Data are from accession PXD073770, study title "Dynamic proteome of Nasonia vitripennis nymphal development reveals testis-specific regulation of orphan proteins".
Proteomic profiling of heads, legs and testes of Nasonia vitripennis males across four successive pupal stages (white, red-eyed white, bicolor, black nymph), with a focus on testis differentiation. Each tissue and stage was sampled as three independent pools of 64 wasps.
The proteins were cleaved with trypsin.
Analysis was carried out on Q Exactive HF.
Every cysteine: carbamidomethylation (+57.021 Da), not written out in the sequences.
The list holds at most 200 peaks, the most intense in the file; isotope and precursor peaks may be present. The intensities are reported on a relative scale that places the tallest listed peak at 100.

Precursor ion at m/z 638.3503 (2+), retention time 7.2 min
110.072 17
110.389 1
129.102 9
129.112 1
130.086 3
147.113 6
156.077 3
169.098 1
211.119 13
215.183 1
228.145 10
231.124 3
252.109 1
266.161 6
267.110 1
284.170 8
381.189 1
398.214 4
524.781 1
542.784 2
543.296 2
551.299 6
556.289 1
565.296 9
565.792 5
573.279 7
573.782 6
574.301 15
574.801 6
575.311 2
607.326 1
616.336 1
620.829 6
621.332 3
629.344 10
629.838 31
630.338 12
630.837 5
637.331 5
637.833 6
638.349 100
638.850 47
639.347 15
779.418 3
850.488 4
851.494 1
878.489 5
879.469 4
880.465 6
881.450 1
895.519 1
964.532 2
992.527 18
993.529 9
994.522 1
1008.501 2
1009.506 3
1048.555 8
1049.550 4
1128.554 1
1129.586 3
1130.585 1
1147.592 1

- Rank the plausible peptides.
  ARPAPTGQVNHK (prob. 99%)

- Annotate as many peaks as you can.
  147.11 = y1 +K | 284.17 = y2 +H | 398.21 = y3 +N | 880.47 = y8 | 1048.56 = y10 +PA | 524.78 = y10++ | 228.15 = b2 +AR | 779.42 = b8 | 878.49 = b9 +V | 992.53 = b10 +N | 1129.59 = b11 +H | 565.30 = b11++ | 129.10 = y1-H2O | 130.09 = y1-NH3 | 266.16 = y2-H2O | 381.19 = y3-NH3 | 211.12 = b2-NH3 | 556.29 = b11-H2O++ | 850.49 = a9 | 964.53 = a10 | 629.34 = parent-H2O++ | 629.84 = parent-NH3++ | 638.35 = parent++ | 169.10 = internal PA | 252.11 = internal NH | 110.07 = imm(H) | 129.11 = imm(R) | 565.79 = b11++ iso1 | 630.34 = parent-NH3++ iso1 | 630.84 = parent-NH3++ iso2 | 638.85 = parent++ iso1 | 639.35 = parent++ iso2 | 851.49 = a9 iso1 | 993.53 = b10 iso1 | 1049.55 = y10 iso1 | 1130.59 = b11 iso1

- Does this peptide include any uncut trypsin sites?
  Count: 0.

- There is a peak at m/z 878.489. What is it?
  The peak at m/z 878.489 is assigned to b9, which represents the first 9 residues (ARPAPTGQV), charge 1+.

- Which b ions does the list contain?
  b2, b8, b9, b10 and b11.

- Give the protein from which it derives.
  CDGSH iron-sulfur domain-containing protein 2 homologue (100117145, A0A7M7LLU7), residues 61 to 72.